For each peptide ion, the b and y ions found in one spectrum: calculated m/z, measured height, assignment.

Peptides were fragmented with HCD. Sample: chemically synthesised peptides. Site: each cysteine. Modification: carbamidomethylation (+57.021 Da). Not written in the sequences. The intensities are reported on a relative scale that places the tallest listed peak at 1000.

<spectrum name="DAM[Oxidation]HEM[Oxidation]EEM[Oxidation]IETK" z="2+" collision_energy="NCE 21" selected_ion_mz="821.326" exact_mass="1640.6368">
<mz>147.113 248.160 334.107 377.203 471.166 490.287 576.686 600.208 637.323 654.776 697.749 728.294 747.244 748.273 763.812 766.365 876.286 895.408 1005.329 1042.443 1152.364 1171.486 1265.448 1308.545 1394.491 1495.539</mz>
<intensity>130 980 110 380 290 150 120 380 140 560 120 540 130 190 1000 190 140 90 130 200 150 310 220 200 560 90</intensity>
<label>"y(1)" "y(2)" "b(3)" "y(3)" "b(4)" "y(4)" "b(9)++" "b(5)" "y(5)" "y(10)++" "b(11)++" "y(11)++" "b(6)" "b(12)++" "y(12)++" "y(6)" "b(7)" "y(7)" "b(8)" "y(8)" "b(9)" "y(9)" "b(10)" "y(10)" "b(11)" "b(12)"</label>
</spectrum>

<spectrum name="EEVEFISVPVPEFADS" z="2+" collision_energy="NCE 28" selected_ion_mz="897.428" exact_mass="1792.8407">
<mz>221.077 259.092 292.114 358.161 439.182 487.203 634.272 665.278 747.356 764.346 834.388 861.399 933.456 960.467 1047.499 1129.578</mz>
<intensity>70 60 20 70 70 80 130 1000 110 20 60 570 60 80 50 10</intensity>
<label>"y(2)" "b(2)" "y(3)" "b(3)" "y(4)" "b(4)" "b(5)" "y(6)" "b(6)" "y(7)" "b(7)" "y(8)" "b(8)" "y(9)" "y(10)" "b(10)"</label>
</spectrum>

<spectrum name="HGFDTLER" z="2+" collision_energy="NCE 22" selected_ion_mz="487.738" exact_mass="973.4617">
<mz>175.119 195.088 304.162 342.156 417.246 457.183 518.293 558.231 633.320 671.315 780.389 800.357 837.410</mz>
<intensity>250 590 20 130 30 340 380 20 190 50 510 160 1000</intensity>
<label>"y(1)" "b(2)" "y(2)" "b(3)" "y(3)" "b(4)" "y(4)" "b(5)" "y(5)" "b(6)" "y(6)" "b(7)" "y(7)"</label>
</spectrum>

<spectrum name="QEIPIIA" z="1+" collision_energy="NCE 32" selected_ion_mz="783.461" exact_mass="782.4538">
<mz>203.139 258.108 316.223 371.193 413.276 468.245 526.360 581.329 694.413</mz>
<intensity>330 850 20 670 1000 150 100 200 50</intensity>
<label>"y(2)" "b(2)" "y(3)" "b(3)" "y(4)" "b(4)" "y(5)" "b(5)" "b(6)"</label>
</spectrum>

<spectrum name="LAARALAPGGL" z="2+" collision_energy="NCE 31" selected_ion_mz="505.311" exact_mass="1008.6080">
<mz>132.102 185.128 189.123 246.145 343.198 382.742 411.253 412.267 414.235 439.764 483.304 527.319 596.388 667.425 821.499 825.494 878.521 896.531</mz>
<intensity>410 40 130 50 840 20 30 20 130 40 40 20 180 1000 160 70 180 40</intensity>
<label>"y(1)" "b(2)" "y(2)" "y(3)" "y(4)" "b(8)++" "b(9)++" "b(4)" "y(5)" "b(10)++" "b(5)" "y(6)" "b(6)" "b(7)" "b(9)" "y(9)" "b(10)" "y(10)"</label>
</spectrum>

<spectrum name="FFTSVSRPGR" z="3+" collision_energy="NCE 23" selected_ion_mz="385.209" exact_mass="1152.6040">
<mz>295.144 336.201 379.717 430.241 503.775</mz>
<intensity>50 10 80 1000 410</intensity>
<label>"b(2)" "y(6)++" "y(7)++" "y(8)++" "y(9)++"</label>
</spectrum>

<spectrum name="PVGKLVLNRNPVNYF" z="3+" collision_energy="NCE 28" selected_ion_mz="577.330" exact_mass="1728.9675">
<mz>166.086 197.128 254.150 329.150 354.244 382.245 443.193 489.316 495.329 546.338 594.397 594.864 639.314 644.398 701.420 707.481 767.430 782.952 816.965 1023.501 1091.668</mz>
<intensity>350 80 10 280 20 50 40 20 30 200 30 100 20 320 1000 10 30 300 20 10 30</intensity>
<label>"y(1)" "b(2)" "b(3)" "y(2)" "b(7)++" "b(4)" "y(3)" "b(9)++" "b(5)" "b(10)++" "b(6)" "b(11)++" "y(5)" "b(12)++" "b(13)++" "b(7)" "y(13)++" "b(14)++" "y(14)++" "y(8)" "b(10)"</label>
</spectrum>

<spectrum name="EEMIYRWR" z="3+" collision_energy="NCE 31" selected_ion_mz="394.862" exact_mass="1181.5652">
<mz>175.119 259.092 259.153 340.685 361.198 397.227 462.747 517.299 527.269 680.363</mz>
<intensity>130 20 60 880 100 1000 990 10 150 30</intensity>
<label>"y(1)" "b(2)" "y(3)++" "y(4)++" "y(2)" "y(5)++" "y(6)++" "y(3)" "y(7)++" "y(4)"</label>
</spectrum>

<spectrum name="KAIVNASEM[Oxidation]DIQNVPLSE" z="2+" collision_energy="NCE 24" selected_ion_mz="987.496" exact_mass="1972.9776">
<mz>235.092 313.223 348.177 412.292 445.229 544.298 597.372 658.341 658.829 715.851 765.385 786.399 813.446 813.911 870.453 913.969 960.482 1075.509 1188.593 1316.651 1430.694 1529.763</mz>
<intensity>50 10 10 30 1000 40 20 20 20 80 240 20 20 20 20 30 10 20 40 20 10 80</intensity>
<label>"y(2)" "b(3)" "y(3)" "b(4)" "y(4)" "y(5)" "b(6)" "y(6)" "b(12)++" "b(13)++" "b(14)++" "y(7)" "b(8)" "b(15)++" "b(16)++" "b(17)++" "b(9)" "b(10)" "b(11)" "b(12)" "b(13)" "b(14)"</label>
</spectrum>